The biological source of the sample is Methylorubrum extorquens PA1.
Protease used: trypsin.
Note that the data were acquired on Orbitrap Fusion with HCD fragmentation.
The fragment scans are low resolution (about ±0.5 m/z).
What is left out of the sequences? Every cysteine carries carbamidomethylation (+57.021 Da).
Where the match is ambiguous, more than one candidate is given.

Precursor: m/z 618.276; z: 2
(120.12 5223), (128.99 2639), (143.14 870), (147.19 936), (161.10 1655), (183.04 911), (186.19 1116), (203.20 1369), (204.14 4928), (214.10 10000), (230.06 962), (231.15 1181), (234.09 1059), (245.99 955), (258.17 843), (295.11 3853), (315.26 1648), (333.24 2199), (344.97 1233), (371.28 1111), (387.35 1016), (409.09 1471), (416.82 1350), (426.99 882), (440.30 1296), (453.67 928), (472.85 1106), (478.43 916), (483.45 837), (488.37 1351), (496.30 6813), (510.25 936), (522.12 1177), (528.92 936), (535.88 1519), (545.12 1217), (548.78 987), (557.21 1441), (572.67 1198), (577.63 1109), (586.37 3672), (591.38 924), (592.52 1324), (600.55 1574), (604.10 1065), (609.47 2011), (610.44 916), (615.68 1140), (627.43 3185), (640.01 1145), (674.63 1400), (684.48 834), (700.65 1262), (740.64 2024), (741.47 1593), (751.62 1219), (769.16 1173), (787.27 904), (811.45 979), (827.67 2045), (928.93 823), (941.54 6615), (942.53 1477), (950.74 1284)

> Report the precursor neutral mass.
It is 1234.537 Da, since (m/z − 1.00728) × 2 gives that value.

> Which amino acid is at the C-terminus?
Lysine (K).

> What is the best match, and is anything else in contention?
FM(+15.99)NSIMYEGK
How sure: confident, 99%
Runners-up: nothing close

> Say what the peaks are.
y1 = 147.19, y2 = 204.14, y3 = 333.24, y5 = 627.43, y7 = 827.67, y8 = 941.54, y9(2+) = 545.12, b2 = 295.11, b3 = 409.09, y2-H2O = 186.19, y3-H2O = 315.26, b5-H2O = 591.38, b4-H2O or y4-H2O = 478.43, y4 or b4 = 496.30, y6 or b6 = 740.64, y8 M+1 = 942.53

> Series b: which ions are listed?
b2 and b3.